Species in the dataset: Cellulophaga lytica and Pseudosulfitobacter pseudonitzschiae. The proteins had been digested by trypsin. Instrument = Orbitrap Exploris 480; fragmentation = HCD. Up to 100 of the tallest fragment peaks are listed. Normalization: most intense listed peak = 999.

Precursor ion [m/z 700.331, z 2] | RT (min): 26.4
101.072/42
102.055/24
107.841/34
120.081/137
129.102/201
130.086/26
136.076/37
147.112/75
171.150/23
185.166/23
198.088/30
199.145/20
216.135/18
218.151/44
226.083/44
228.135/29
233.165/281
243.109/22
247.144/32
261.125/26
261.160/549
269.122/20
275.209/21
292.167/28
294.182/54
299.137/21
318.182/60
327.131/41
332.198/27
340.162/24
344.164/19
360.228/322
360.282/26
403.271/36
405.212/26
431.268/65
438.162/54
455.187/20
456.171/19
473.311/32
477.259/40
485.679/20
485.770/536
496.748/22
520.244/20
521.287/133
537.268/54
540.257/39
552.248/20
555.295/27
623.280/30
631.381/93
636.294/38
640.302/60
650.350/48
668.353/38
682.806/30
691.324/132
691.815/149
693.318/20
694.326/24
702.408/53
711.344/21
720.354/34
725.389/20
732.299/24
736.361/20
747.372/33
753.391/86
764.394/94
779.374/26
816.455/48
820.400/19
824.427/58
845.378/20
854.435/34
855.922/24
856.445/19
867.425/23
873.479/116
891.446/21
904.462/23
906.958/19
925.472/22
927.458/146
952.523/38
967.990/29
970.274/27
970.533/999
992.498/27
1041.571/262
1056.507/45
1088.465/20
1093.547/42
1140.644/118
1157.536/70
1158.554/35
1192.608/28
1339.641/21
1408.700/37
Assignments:
- 147.112: y(1)+
- 294.182: y(2)+
- 537.268: y(4)+
- 650.350: y(5)+
- 764.394: y(6)+
- 927.458: y(7)+
- 1056.507: y(8)+
- 1157.536: y(9)+
- 636.294: y(10)++
- 243.109: b(2)+
- 129.102: y(1)-H2O+
- 130.086: y(1)-NH3+
- 405.212: y(3)-H2O+
- 520.244: y(4)-NH3+
- 747.372: y(6)-NH3+
- 226.083: b(2)-NH3+
- 327.131: b(3)-NH3+
- 455.187: b(4)-H2O+
- 456.171: b(4)-NH3+
- 732.299: b(6)-H2O+
- 845.378: b(7)-H2O+
- 1088.465: b(9)-H2O+
- 101.072: a(1)+
- 691.324: prec-H2O++
- 691.815: prec-NH3++
- 102.055: imm. E
- 120.081: imm. F
- 136.076: imm. Y
Top candidate: QNTEYNLNEFK
Certainty: 99%
Formula: C61H90N16O22 | Monoisotopic mass: 1398.6416 Da | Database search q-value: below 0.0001 | Residues the ladder does not order: N8-E9